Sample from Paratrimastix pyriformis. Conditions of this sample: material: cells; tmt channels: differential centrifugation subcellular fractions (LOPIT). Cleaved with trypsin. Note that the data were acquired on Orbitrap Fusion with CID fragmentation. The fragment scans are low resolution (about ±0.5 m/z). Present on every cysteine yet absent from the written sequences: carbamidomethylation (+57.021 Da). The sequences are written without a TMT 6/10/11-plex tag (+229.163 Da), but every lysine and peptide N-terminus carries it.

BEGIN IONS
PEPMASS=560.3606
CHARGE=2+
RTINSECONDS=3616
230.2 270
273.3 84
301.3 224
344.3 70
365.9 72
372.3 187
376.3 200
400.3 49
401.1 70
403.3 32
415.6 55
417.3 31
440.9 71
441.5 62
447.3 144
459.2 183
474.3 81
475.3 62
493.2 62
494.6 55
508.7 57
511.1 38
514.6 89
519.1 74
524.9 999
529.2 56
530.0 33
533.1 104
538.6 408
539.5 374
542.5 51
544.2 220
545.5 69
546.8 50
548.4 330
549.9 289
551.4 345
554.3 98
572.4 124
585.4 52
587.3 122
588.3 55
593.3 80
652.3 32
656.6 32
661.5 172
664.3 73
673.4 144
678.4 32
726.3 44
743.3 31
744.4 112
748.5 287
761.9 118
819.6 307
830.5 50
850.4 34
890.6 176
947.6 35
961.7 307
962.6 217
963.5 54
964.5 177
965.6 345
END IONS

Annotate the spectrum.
{"376.3": "y1", "447.3": "y2", "548.4": "y3", "661.5": "y4", "748.5": "y5", "819.6": "y6", "301.3": "b1", "372.3": "b2", "459.2": "b3", "572.4": "b4", "673.4": "b5", "744.4": "b6", "273.3": "a1", "344.3": "a2", "551.4": "prec-H2O 2+"}

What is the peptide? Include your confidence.
AASLTAK (secure)

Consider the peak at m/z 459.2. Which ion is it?
That's b3 at m/z 459.2, in other words the first 3 residues (AAS), charge 1+.